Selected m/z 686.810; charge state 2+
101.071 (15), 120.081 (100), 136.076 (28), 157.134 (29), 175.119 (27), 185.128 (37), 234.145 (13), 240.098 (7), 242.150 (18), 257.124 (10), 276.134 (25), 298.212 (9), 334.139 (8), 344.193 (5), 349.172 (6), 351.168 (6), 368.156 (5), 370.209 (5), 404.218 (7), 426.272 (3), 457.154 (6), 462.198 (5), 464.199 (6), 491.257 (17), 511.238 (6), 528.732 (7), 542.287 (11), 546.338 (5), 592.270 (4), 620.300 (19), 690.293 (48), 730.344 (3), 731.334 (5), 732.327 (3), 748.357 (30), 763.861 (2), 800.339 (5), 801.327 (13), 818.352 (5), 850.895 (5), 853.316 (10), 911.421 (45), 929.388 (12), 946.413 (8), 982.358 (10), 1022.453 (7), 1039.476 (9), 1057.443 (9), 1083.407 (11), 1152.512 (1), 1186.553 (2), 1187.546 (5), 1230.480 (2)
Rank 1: ADFQYQESQTR [0.99]
PTMs: none
Elemental formula: C58H85N17O22
Theoretical neutral mass: 1371.6055 Da
Share of listed intensity explained: 50%
Cleavages seen: 7 of 10
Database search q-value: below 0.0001
From protein: Protein FAM76A (Fam76a, Q922G2)
Neutral mass: 1371.605 Da
Assigned peaks:
101.071 15 immonium Q
120.081 100 immonium F
136.076 28 immonium Y
157.134 29 unassigned
175.119 27 y1
185.128 37 unassigned
234.145 13 unassigned
240.098 7 unassigned
242.150 18 unassigned
257.124 10 unassigned
276.134 25 internal FQ
298.212 9 unassigned
334.139 8 b3
344.193 5 unassigned
349.172 6 unassigned
351.168 6 unassigned
368.156 5 unassigned
370.209 5 unassigned
404.218 7 unassigned
426.272 3 unassigned
457.154 6 unassigned
462.198 5 b4
464.199 6 unassigned
491.257 17 y4
511.238 6 y8-H2O(2+)
528.732 7 unassigned
542.287 11 unassigned
546.338 5 unassigned
592.270 4 unassigned
620.300 19 y5
690.293 48 unassigned
730.344 3 y6-H2O
731.334 5 y6-NH3
732.327 3 unassigned
748.357 30 y6
763.861 2 unassigned
800.339 5 unassigned
801.327 13 unassigned
818.352 5 unassigned
850.895 5 unassigned
853.316 10 unassigned
911.421 45 y7
929.388 12 unassigned
946.413 8 unassigned
982.358 10 unassigned
1022.453 7 y8-NH3
1039.476 9 y8
1057.443 9 unassigned
1083.407 11 unassigned
1152.512 1 unassigned
1186.553 2 y9
1187.546 5 unassigned
1230.480 2 unassigned
Likely co-fragmented peptide: ALLQQQPEDDSK (2+, m/z 686.34): 185.128 [b2], 234.145 [y2], 298.212 [b3], 349.172 [y3], 426.272 [b4], 464.199 [y4], 690.293 [y6], 818.352 [y7], 946.413 [y8], 1187.546 [y10]

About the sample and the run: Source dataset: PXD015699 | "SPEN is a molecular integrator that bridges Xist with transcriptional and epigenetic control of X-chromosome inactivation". Species sampled: Mus musculus. Sample conditions: material: nuclear extract; extract: GFP-trap immunoprecipitate. The peptides come from proteins digested with trypsin. The fragmentation method was HCD, and the measurements were made on Q Exactive HF-X.